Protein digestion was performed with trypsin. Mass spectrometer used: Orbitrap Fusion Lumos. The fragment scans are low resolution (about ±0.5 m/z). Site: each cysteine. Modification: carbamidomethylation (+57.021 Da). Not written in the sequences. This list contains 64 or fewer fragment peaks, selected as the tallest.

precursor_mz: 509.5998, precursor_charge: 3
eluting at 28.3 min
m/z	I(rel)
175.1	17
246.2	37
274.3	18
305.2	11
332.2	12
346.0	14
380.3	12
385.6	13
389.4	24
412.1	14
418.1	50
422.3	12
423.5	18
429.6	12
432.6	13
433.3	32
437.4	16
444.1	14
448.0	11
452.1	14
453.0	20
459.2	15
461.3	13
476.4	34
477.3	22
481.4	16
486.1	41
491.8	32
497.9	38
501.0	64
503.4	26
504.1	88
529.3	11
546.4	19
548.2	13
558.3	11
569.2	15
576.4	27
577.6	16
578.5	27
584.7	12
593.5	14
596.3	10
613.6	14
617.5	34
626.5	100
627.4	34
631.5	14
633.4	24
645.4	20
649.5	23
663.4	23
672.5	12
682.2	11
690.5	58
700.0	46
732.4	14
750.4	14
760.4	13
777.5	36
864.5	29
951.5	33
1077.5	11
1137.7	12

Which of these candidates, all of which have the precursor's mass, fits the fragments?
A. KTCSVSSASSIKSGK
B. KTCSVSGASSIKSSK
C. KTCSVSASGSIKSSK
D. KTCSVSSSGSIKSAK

Best fit: D

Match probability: 0.99
Fragment assignments:
305.2 → y3
433.3 → y4
546.4 → y5
633.4 → y6
690.5 → y7
346.0 → y7 2+
777.5 → y8
389.4 → y8 2+
864.5 → y9
951.5 → y10
476.4 → y10 2+
1137.7 → y12
569.2 → y12 2+
649.5 → y13 2+
700.0 → y14 2+
576.4 → b5
663.4 → b6
332.2 → b6 2+
750.4 → b7
448.0 → b9 2+
459.2 → b4-H2O
558.3 → b5-H2O
645.4 → b6-H2O
732.4 → b7-H2O
380.3 → y8-H2O 2+ or y12 3+